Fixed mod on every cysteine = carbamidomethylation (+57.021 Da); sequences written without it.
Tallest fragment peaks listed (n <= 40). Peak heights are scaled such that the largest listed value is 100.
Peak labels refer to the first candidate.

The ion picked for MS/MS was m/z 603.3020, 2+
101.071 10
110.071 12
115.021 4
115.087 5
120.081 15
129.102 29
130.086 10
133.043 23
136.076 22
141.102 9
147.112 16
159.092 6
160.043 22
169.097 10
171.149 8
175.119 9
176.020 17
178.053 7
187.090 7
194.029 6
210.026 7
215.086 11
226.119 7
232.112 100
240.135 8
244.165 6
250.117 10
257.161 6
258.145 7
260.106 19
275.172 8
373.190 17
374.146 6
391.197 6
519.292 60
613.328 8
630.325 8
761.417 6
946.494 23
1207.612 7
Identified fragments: 147.112 is y1, 275.172 is y2, 519.292 is y4, 761.417 is y6, 946.494 is y8, 260.106 is b2, 374.146 is b3, 129.102 is y1-H2O, 130.086 is y1-NH3, 257.161 is y2-H2O, 258.145 is y2-NH3, 630.325 is y5-H2O, 133.043 is a1, 232.112 is a2, 101.071 is imm. Q, 120.081 is imm. F
Potential peptides:
* CVNALEPFQK - 0.99
Mods: only the fixed ones
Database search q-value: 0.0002
Measured neutral mass: 1204.589 Da

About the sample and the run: Digestion of the proteins employed trypsin. For these measurements the instrument was Orbitrap Fusion. These are deconvoluted peaks, so an ion of higher charge, the precursor included, can appear at its 1+ m/z.